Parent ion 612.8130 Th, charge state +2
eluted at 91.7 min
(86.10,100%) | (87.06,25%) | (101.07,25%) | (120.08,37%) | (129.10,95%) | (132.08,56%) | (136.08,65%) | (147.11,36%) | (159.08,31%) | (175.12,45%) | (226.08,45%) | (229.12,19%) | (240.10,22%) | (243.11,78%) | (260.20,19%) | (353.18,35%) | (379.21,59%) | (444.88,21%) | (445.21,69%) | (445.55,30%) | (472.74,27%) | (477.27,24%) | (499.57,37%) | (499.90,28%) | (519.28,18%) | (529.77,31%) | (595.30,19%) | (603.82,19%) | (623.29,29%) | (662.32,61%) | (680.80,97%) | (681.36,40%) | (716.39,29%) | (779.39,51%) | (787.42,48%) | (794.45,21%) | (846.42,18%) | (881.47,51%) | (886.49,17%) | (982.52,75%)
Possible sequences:
1. NQTSLGFGATTK - firm
Modified residues: none | Molecular formula: C52H85N15O19 | Precursor mass error: -2.6 ppm | Bond coverage: 6 of 11 | Peptide ends: one end was not made by the enzyme
Labelled peaks:
86.10 imm L/I
129.10 y_1-H2O
243.11 b_2
982.52 y_10
881.47 y_9
226.08 b_2-NH3
681.36 y_7
120.08 imm F
147.11 y_1
87.06 a_1
101.07 imm Q
477.27 y_5
794.45 y_8

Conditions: Sample details: organism: Synechococcus; treatment: cyanophage infection. The proteins were cleaved with trypsin. Recorded with HCD fragmentation (instrument: Q Exactive).